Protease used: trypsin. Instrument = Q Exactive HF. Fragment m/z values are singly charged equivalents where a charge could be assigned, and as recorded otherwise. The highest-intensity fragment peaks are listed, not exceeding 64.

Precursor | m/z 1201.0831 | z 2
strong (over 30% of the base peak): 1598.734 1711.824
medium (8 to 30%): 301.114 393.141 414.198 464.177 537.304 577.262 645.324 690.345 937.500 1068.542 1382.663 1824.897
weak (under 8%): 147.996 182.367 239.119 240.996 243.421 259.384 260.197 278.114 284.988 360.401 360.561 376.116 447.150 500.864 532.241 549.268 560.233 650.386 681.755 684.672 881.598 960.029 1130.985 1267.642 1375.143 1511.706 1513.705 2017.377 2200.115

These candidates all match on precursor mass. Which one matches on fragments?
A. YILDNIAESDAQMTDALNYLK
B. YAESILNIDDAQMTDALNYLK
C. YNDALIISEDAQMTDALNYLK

C, namely YNDALIISEDAQMTDALNYLK. Matched b and y ions by option: 8 for A, 7 for B and 16 for C.

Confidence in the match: very strong, 99%
Annotation:
ion	m/z
y2+	260.197
b2+	278.114
NDA internal	301.114
b3-NH3+	376.116
b3+	393.141
NDAL internal	414.198
b4-NH3+	447.150
b4+	464.177
y4+	537.304
a5+	549.268
b5-NH3+	560.233
b5+	577.262
y5+	650.386
b6+	690.345
y8+	937.500
y9+	1068.542
y11+	1267.642
y12+	1382.663
y13+	1511.706
y14+	1598.734
y15+	1711.824
y16+	1824.897